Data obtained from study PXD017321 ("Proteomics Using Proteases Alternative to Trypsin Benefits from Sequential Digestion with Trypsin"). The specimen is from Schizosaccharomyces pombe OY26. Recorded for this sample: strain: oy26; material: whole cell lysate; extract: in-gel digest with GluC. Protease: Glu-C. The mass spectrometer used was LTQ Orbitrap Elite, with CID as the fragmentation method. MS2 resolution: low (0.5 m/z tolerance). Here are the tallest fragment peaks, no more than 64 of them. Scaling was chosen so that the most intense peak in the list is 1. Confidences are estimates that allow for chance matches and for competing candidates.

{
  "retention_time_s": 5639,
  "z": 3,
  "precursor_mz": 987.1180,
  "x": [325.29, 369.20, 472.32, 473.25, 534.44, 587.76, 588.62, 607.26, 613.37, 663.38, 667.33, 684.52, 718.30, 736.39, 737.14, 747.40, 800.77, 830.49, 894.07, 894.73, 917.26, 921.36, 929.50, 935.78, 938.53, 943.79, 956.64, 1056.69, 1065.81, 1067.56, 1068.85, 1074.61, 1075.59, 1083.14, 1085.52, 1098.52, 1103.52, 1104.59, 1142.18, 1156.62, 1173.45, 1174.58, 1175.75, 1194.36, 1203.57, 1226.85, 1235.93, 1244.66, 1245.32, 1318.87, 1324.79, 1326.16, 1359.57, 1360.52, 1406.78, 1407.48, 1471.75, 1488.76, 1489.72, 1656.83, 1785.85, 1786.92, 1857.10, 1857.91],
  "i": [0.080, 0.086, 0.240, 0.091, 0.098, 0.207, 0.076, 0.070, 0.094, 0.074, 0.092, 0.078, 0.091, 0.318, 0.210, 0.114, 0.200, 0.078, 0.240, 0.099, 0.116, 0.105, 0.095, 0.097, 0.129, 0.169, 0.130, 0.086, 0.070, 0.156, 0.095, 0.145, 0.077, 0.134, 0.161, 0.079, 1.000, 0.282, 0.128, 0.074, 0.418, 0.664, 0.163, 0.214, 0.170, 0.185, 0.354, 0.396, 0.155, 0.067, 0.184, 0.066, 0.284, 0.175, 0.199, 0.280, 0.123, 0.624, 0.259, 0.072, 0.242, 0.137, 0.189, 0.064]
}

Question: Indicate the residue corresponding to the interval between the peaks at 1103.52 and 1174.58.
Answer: The two peaks differ by 71.06; this matches alanine (A), residue mass 71.04.

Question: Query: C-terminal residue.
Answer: Glutamate, written E.

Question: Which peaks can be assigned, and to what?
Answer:
472.32 → y(4)
747.40 → y(7)
1103.52 → y(11)
1174.58 → y(12)
1471.75 → y(15)
736.39 → y(15)++
800.77 → y(16)++
894.07 → y(18)++
943.79 → y(19)++
1065.81 → y(21)++
1203.57 → y(23)++
1074.61 → b(8)
1173.45 → b(9)
1359.57 → b(11)
1488.76 → b(12)
1656.83 → b(14)
1785.85 → b(15)
1194.36 → b(22)++
1406.78 → b(26)++
1085.52 → y(11)-H2O
684.52 → b(5)-NH3
1235.93 → b(23)-H2O++
1056.69 → b(19)++ or y(21)-H2O++
1244.66 → b(10) or b(23)++
473.25 → y(4) isotope
1075.59 → b(8) isotope
1104.59 → y(11) isotope
1175.75 → y(12) isotope
1360.52 → b(11) isotope
1489.72 → b(12) isotope

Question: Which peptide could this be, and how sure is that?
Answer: {"IYYNFEDEVADEPAEAPASTSSTPKVE": "confident, 99%"}